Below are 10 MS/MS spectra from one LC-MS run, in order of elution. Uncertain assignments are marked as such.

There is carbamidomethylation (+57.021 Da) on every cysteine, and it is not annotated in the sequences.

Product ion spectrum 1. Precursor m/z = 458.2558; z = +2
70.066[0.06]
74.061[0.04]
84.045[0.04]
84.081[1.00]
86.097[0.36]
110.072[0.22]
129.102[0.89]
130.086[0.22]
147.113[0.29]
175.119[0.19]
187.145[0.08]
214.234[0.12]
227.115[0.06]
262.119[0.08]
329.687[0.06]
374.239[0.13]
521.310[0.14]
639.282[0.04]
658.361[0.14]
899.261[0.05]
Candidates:
1) KEHFNIK (90%)
Modifications: none
Backbone bonds with an ion: 4 of 6
Protein match: Alpha-2-macroglobulin domain-containing protein (DPMN_092858, A0A9D4L237)
Protein's organism: Dreissena polymorpha
What each peak is: 84.081 (imm. K-NH3) | 129.102 (y1-H2O) | 86.097 (imm. L/I) | 147.113 (y1) | 130.086 (y1-NH3) | 110.072 (imm. H) | 521.310 (y4) | 658.361 (y5) | 374.239 (y3) | 329.687 (y5^2) | 639.282 (b5-NH3) | 84.045 (imm. E-H2O)

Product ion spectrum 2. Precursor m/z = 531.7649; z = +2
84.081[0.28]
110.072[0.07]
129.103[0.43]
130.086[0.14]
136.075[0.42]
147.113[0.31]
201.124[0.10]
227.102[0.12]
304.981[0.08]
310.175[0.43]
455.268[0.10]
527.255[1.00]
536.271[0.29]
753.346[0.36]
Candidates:
1) RGPTDPEYK (85%)
Modifications: none
Backbone bonds with an ion: 3 of 8
Protein match: Mannosylglycerate hydrolase MGH1-like glycoside hydrolase domain-containing protein (DPMN_008827, A0A9D4MVV2)
Protein's organism: Dreissena polymorpha
What each peak is: 527.255 (b5) | 310.175 (y2) | 129.103 (y1-H2O) | 136.075 (imm. Y) | 753.346 (b7) | 147.113 (y1) | 536.271 (y4) | 84.081 (imm. K-NH3) | 130.086 (y1-NH3) | 227.102 (internal-PE)

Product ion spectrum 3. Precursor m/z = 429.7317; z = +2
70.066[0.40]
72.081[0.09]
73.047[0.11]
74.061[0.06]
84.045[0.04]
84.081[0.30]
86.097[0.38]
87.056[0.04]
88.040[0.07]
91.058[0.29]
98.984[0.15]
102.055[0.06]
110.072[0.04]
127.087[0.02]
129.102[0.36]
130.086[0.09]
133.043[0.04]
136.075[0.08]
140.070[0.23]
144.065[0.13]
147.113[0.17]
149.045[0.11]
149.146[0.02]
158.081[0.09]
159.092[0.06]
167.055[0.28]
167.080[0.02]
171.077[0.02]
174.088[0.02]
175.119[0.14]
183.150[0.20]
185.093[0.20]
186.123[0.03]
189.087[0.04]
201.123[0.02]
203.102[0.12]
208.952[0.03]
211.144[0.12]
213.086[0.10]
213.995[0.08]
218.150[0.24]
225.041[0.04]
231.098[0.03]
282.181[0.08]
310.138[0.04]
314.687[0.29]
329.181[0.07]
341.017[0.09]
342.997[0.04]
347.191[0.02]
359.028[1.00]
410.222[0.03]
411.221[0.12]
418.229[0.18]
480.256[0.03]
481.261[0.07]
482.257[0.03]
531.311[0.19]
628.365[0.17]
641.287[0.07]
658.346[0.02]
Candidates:
1) ETPLAEAK (98%)
Modifications: none
Backbone bonds with an ion: 6 of 7
Protein match: Alanine--tRNA ligase (DPMN_169393, A0A9D4DV47)
Protein's organism: Dreissena polymorpha
What each peak is: 70.066 (imm. P) | 86.097 (imm. L/I) | 129.102 (y1-H2O) | 84.081 (imm. K-NH3) | 314.687 (y6^2) | 218.150 (y2) | 531.311 (y5) | 418.229 (y4) | 147.113 (y1) | 628.365 (y6) | 203.102 (a2) | 411.221 (internal-PLAE) | 213.086 (b2-H2O) | 130.086 (y1-NH3) | 282.181 (internal-PLA) | 329.181 (y3-H2O) | 102.055 (a1) | 74.061 (imm. T) | 84.045 (imm. E-H2O) | 310.138 (b3-H2O) | 482.257 (internal-PLAEA) | 231.098 (b2) | 201.123 (y2-NH3) | 347.191 (y3)

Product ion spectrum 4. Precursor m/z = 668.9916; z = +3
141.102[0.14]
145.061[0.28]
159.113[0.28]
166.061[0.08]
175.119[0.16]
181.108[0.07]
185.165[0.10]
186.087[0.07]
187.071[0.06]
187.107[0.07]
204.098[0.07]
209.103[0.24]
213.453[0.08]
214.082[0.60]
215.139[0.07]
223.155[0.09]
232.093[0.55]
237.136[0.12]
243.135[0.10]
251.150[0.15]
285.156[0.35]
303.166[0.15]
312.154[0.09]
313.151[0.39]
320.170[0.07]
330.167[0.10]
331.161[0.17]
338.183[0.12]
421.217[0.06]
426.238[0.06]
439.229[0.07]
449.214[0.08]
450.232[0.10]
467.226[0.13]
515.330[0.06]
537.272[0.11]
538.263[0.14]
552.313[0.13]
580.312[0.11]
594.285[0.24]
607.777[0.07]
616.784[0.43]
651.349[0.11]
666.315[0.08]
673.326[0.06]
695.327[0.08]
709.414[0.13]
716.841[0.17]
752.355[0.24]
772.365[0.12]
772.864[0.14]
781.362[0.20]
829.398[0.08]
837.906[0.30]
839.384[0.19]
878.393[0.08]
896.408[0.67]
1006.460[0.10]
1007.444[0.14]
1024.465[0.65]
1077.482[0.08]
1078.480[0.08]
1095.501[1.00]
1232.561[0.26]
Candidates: no confident match

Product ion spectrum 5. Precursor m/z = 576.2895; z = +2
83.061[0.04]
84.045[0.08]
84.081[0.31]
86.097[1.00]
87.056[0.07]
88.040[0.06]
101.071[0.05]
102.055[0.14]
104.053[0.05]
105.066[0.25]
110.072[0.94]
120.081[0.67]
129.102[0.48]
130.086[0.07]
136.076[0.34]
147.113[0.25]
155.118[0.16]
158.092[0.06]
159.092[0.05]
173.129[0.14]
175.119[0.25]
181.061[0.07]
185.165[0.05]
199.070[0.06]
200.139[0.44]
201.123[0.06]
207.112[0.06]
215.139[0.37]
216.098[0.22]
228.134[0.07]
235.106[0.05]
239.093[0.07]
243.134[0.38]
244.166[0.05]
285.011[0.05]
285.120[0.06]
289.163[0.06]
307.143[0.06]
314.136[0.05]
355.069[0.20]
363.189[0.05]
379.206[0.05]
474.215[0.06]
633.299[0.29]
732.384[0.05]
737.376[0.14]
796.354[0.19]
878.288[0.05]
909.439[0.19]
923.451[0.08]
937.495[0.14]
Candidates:
1) LELYTNENR (80%)
What each peak is: 86.097 (imm. L/I) | 243.134 (b2) | 215.139 (a2) | 136.076 (imm. Y) | 633.299 (y5) | 175.119 (y1) | 796.354 (y6) | 909.439 (y7) | 102.055 (imm. E) | 84.045 (imm. E-H2O) | 87.056 (imm. N) | 158.092 (y1-NH3) | 289.163 (y2)

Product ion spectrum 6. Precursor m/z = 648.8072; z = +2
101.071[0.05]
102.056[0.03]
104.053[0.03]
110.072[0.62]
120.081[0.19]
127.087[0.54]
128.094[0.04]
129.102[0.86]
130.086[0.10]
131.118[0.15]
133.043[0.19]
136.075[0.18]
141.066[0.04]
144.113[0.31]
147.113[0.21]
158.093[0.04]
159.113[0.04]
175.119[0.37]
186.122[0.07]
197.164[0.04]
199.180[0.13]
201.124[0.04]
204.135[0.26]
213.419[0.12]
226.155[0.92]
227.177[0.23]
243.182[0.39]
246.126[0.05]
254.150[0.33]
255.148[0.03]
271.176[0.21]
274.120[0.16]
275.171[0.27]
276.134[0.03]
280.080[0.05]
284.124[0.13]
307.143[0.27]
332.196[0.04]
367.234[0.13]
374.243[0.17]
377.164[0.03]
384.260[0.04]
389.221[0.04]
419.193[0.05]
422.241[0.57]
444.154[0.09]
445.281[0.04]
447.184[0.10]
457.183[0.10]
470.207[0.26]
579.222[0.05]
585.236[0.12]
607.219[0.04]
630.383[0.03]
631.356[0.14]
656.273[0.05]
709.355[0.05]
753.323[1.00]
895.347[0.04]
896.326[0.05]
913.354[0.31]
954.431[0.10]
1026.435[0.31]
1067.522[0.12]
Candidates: no confident match

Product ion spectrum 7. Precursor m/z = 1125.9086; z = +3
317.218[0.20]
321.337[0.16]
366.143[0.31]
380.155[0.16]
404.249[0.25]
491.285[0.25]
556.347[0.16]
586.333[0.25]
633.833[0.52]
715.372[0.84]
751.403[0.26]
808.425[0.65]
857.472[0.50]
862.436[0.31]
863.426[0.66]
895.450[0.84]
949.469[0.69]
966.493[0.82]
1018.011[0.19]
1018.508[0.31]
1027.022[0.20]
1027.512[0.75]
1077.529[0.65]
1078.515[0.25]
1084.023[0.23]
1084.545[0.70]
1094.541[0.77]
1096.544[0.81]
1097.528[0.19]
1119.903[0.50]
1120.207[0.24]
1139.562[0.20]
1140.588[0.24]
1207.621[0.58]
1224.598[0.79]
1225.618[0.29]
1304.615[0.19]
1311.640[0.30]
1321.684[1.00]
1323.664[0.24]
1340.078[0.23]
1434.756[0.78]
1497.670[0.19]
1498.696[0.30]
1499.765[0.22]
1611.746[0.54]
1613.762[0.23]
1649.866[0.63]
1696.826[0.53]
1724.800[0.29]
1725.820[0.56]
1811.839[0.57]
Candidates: unknown
Part of the spectrum fits: RTGSLAEFSFQSGENISKLNIQASGPYSSVAK (3+, m/z 1125.24): 317.218 (y3) | 404.249 (y4) | 491.285 (y5) | 586.333 (b6) | 715.372 (b7) | 751.403 (y7) | 808.425 (y8) | 862.436 (b8) | 895.450 (y9) | 949.469 (b9) | 966.493 (y10) | 1094.541 (y11) | 1096.544 (b10) | 1224.598 (b11) | 1311.640 (b12) | 1434.756 (y14) | 1611.746 (b15)

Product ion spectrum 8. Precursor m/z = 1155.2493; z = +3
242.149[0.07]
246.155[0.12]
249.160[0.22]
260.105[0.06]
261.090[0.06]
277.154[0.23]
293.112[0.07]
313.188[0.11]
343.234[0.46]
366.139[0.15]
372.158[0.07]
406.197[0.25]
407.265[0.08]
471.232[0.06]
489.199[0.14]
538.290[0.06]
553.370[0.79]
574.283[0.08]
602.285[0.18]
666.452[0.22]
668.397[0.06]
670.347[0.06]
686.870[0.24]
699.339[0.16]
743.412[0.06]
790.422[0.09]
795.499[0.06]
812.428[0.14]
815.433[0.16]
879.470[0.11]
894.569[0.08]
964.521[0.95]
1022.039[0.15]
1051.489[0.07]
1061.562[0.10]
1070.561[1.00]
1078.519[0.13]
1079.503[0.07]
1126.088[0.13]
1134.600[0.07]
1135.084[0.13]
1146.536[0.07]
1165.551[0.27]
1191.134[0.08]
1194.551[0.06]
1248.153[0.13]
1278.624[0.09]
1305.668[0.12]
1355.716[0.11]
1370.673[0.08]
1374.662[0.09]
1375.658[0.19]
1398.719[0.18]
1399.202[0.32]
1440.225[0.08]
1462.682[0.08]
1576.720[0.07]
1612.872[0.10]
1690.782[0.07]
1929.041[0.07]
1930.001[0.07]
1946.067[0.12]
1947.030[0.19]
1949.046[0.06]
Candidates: none found

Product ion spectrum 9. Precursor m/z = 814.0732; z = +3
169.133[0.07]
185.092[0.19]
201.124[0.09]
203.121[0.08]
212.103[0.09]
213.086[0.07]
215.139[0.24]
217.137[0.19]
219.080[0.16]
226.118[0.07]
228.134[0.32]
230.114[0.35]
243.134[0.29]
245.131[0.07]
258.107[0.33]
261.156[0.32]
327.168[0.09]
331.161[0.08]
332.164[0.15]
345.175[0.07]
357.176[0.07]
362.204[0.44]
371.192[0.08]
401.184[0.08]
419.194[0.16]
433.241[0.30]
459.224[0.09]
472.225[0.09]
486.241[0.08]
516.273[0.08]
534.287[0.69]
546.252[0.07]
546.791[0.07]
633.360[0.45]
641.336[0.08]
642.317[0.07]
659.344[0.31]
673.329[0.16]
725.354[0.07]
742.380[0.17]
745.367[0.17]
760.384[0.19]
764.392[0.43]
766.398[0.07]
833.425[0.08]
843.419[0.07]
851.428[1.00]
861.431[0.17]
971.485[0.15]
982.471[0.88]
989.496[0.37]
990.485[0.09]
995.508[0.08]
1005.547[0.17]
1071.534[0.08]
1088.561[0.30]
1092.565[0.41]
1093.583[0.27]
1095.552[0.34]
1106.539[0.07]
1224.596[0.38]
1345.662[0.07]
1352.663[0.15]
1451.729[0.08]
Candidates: none found

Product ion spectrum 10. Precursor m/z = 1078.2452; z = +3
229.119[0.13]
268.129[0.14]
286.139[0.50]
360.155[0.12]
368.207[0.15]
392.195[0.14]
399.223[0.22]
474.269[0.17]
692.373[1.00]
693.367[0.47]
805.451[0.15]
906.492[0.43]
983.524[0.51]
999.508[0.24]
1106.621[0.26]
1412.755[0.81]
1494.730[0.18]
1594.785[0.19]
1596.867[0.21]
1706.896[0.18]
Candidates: no reliable match

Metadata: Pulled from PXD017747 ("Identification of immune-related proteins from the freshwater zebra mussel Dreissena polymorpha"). Sampled organism(s): Dreissena polymorpha. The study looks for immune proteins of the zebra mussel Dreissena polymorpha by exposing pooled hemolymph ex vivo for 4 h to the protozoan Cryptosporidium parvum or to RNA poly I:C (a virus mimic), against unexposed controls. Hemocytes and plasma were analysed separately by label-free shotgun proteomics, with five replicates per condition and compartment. Digestion of the proteins employed trypsin. MS/MS acquired on Q Exactive HF.